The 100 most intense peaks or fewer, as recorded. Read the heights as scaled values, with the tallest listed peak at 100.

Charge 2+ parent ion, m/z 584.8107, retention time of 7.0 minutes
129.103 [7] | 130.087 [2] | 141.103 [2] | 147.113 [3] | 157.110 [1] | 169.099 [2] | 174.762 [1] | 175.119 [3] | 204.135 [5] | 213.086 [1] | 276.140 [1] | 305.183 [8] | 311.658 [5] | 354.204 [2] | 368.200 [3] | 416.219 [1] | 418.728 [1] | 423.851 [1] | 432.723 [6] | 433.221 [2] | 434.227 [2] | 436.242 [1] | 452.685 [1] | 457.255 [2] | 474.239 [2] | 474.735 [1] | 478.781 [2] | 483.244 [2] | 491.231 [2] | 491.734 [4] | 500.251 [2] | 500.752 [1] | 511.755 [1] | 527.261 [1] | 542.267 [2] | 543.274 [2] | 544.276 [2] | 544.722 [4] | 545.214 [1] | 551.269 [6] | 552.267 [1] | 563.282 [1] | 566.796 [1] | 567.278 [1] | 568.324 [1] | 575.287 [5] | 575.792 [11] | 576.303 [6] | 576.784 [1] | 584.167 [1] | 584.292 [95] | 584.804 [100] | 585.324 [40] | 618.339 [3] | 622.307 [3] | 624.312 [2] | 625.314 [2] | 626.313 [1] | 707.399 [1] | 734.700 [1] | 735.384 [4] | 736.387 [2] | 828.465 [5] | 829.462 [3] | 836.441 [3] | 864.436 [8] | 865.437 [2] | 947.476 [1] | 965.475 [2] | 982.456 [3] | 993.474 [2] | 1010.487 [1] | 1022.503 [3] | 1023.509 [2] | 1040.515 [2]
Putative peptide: RAAHDALEASK (0.99)
Modifications: none
Elemental formula: C48H81N17O17
Monoisotopic mass: 1167.5996 Da
Mass error: +6.2 ppm
Intensity explained: 44%
Cleavages seen: 6 of 10
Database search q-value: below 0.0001
Protein: DNA-binding transcriptional regulator, LysR family (SAMN02745219_01245, A0A1M6EMM2)
Position in protein: 245-255
Neutral mass: 1167.607 Da
Order not fixed by the main ion series: R1-H4, A9-S10
Annotation: 147.113 = y1+; 305.183 = y3+; 434.227 = y4+; 618.339 = y6+; 436.242 = b4+; 551.269 = b5+; 276.140 = b5++; 622.307 = b6+; 311.658 = b6++; 735.384 = b7+; 368.200 = b7++; 864.436 = b8+; 432.723 = b8++; 1022.503 = b10+; 511.755 = b10++; 129.103 = y1-H2O+; 130.087 = y1-NH3+; 416.219 = y4-H2O+; 707.399 = a7+; 836.441 = a8+; 576.303 = precursor-NH3++; 584.804 = precursor++; 433.221 = b8++ 13C; 736.387 = b7+ 13C; 865.437 = b8+ 13C; 1023.509 = b10+ 13C

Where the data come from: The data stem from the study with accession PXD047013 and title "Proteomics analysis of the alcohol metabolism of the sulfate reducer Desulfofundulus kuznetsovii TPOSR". Origin (species): Desulfofundulus sp. TPOSR. Sample conditions: strain: TPOSR (DSM 110707); genome: GCF_011393055.1; material: cells; treatment: lactate (20 mM) as electron donor; time: mid-exponential phase. Peptides were produced with trypsin as the protease. Note that the data were acquired on Orbitrap Exploris 480 with HCD fragmentation.